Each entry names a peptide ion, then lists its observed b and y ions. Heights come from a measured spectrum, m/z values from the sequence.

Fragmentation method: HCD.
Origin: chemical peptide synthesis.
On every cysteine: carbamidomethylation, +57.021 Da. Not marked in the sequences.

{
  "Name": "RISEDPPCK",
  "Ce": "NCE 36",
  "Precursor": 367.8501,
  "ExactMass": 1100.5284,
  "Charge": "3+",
  "mzs": [147.113,251.128,270.192,307.143,357.224,404.196,486.267,501.249,601.294],
  "intensities": [146,201,285,660,419,1000,646,614,571],
  "ion": ["y1","y4++","b2","y2","b3","y3","b4","y4","b5"]
}

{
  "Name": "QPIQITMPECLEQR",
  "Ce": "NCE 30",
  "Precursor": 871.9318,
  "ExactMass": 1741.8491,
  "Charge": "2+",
  "mzs": [175.119,226.119,303.178,339.203,432.220,466.219,467.261,705.335,807.903,931.430,1062.471,1163.518,1276.602,1404.661,1517.745],
  "intensities": [85,32,119,311,52,24,17,105,79,1000,324,915,308,136,118],
  "ion": ["y1","b2","y2","b3","y3","y7++","b4","y5","y13++","y7","y8","y9","y10","y11","y12"]
}

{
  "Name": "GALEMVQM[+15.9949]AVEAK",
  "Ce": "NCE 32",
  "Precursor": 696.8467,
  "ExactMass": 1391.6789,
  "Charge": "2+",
  "mzs": [129.066,147.113,218.150,242.150,347.193,371.193,396.700,446.261,502.233,517.298,664.333,792.392,891.460,1022.501,1151.543],
  "intensities": [22,222,351,605,315,476,57,187,158,279,329,579,1000,654,352],
  "ion": ["b2","y1","y2","b3","y3","b4","y7++","y4","b5","y5","y6","y7","y8","y9","y10"]
}

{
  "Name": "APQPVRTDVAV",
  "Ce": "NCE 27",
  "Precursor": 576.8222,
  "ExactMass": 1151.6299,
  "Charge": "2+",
  "mzs": [118.086,169.097,189.123,297.156,433.230,482.764,518.283,541.304,856.489,865.453,964.521,984.547,1035.558],
  "intensities": [83,117,172,128,142,182,180,302,1000,122,162,200,93],
  "ion": ["y1","b2","y2","b3","b8++","b9++","b10++","y10++","y8","b8","b9","y9","b10"]
}

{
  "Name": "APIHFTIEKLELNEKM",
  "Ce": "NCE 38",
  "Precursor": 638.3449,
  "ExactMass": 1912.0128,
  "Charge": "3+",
  "mzs": [150.058,169.097,261.123,278.153,282.181,407.196,419.240,521.239,566.309,575.835,634.323,640.356,667.356,763.365,780.440,876.450,909.483,1004.544],
  "intensities": [717,1000,549,751,469,140,419,307,417,150,360,168,318,370,269,268,434,150],
  "ion": ["y1","b2","y4++","y2","b3","y3","b4","y4","b5","b10++","y5","b11++","b6","y6","b7","y7","b8","y8"]
}

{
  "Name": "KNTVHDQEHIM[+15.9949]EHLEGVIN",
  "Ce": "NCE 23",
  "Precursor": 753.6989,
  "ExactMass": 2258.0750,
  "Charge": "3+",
  "mzs": [133.061,246.145,443.261,531.277,545.257,601.799,695.347,808.368,840.388,864.910,908.918,929.431,957.942,958.452,1007.476,1057.498,1064.018,1065.997],
  "intensities": [430,420,24,37,25,31,87,105,26,105,32,139,202,193,1000,38,402,101],
  "ion": ["y1","y2","b4","y5","b9++","b10++","b6","b13++","y14++","b14++","y15++","b15++","b16++","y16++","b17++","y9","b18++","y18++"]
}